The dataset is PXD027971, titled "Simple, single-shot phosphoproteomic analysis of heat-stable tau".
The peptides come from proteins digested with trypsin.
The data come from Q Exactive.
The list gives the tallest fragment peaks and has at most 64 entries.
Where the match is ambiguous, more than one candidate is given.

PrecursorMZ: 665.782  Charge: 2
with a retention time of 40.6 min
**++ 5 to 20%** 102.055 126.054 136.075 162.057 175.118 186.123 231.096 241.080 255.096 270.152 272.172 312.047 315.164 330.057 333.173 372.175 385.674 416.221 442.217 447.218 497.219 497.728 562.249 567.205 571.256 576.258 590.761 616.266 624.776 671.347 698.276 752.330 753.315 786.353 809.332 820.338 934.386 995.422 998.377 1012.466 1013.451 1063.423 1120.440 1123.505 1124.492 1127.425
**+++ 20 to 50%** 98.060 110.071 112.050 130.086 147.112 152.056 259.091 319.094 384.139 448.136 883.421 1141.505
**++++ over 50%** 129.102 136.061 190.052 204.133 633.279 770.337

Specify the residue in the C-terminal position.
K (lysine).

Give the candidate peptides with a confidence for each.
(ac)-M(ox)EELHGENEGK
P(correct): 99%
Lower-ranked matches: none found

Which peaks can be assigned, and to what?
102.055 imm(E)
110.071 imm(H)
129.102 y1-H2O+
130.086 y1-NH3+
147.112 y1+
162.057 a1+
186.123 y2-H2O+
190.052 b1+
204.133 y2+
231.096 internal EE-CO
241.080 internal EE-H2O
255.096 b2-CH4SO+
259.091 internal EE
315.164 y3-H2O+
319.094 b2+
333.173 y3+
372.175 internal EEL
384.139 b3-CH4SO+
385.674 y7++
442.217 y8++
447.218 y4+
448.136 b3+
497.219 b4-CH4SO+
497.728 y9-H2O++
562.249 y10-H2O++
571.256 y10++
576.258 y5+
633.279 y6+
698.276 b5+
752.330 y7-H2O+
753.315 y7-NH3+
770.337 y7+
820.338 b7-CH4SO+
883.421 y8+
934.386 b8-CH4SO+
998.377 b8+
1012.466 y9+
1063.423 b9-CH4SO+
1120.440 b10-CH4SO+
1127.425 b9+
1141.505 y10+

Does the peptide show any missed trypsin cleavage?
No site was missed.